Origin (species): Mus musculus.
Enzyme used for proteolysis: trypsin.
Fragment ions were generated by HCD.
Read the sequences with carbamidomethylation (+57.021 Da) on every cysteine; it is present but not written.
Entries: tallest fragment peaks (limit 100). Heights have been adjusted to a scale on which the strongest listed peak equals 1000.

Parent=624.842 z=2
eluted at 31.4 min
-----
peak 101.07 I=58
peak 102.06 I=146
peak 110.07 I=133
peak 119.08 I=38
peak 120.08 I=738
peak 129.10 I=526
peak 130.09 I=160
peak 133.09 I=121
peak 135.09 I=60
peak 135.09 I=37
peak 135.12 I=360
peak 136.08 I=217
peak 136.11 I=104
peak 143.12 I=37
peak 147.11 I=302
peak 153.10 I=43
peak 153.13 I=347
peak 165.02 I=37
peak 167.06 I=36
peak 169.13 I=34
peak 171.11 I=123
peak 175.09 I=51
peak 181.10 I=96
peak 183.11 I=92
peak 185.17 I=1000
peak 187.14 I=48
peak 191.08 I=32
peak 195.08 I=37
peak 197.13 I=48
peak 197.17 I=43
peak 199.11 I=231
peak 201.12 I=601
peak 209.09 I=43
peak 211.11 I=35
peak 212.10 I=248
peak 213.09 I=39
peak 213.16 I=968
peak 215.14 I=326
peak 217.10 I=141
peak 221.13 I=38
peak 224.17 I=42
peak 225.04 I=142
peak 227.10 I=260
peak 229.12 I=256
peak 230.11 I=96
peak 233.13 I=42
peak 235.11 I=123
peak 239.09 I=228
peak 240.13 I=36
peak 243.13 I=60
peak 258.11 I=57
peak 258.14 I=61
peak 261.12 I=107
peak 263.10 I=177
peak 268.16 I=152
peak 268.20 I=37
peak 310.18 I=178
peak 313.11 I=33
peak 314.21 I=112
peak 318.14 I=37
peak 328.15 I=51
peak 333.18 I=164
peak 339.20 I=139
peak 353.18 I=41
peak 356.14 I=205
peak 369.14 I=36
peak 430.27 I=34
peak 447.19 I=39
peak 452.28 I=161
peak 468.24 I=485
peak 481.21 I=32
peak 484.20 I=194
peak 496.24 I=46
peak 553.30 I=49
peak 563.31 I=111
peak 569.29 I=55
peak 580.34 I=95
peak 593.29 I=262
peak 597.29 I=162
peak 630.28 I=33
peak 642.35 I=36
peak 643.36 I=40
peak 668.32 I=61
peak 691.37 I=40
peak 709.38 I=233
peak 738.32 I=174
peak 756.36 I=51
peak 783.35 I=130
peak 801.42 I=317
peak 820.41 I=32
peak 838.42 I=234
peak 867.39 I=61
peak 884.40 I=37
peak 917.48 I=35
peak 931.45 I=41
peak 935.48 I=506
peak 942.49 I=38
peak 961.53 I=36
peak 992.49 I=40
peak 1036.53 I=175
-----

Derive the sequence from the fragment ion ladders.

The precursor's neutral mass is 1247.669 Da, given m/z 624.842 and charge 2+.

The y-ion series, read from the C-terminus, with a start of 19.018 (water plus a proton):
y1 153.13: +134.11 = K(+6.02)
y2 268.16: +115.03 = D
y3 339.20: +71.04 = A
y4 452.28: +113.08 = L/I
y5 580.34: +128.06 = Q
y6 709.38: +129.04 = E
y7 838.42: +129.04 = E
y8 935.48: +97.06 = P
y9 1036.53: +101.05 = T
Last y ion to whole peptide (MH+): 212.15 = a mass that would fit L/I + V

Here is the b series, read from the N-terminus and starting from a proton (1.007):
b2 213.16: +212.15 = a mass that would fit L/I + V
b3 314.21: +101.05 = T

What the steps support is [gap 212.15]TPEEQLADK[Label:13C(6)]; they leave the rest open. L is written for L/I.

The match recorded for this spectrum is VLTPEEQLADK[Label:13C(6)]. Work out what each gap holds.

VL accounts for the 212.15 gap (calc. 212.152).
Total: 1247.670 Da calculated, 1247.669 Da from the precursor.

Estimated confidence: high
Peak assignments: 185.17 -> a_2; 213.16 -> b_2; 935.48 -> y_8; 468.24 -> y_8 2+; 135.12 -> y_1-H2O; 153.13 -> y_1; 838.42 -> y_7; 709.38 -> y_6; 356.14 -> internal PEE; 484.20 -> internal PEEQ; 1036.53 -> y_9; 597.29 -> internal PEEQL; 452.28 -> y_4; 268.16 -> y_2; 102.06 -> imm. E; 339.20 -> y_3; 314.21 -> b_3; 563.31 -> y_5-NH3; 136.11 -> y_1-NH3; 580.34 -> y_5; 668.32 -> internal PEEQLA; 101.07 -> imm. Q; 328.15 -> internal TPE; 691.37 -> y_6-H2O; 820.41 -> y_7-H2O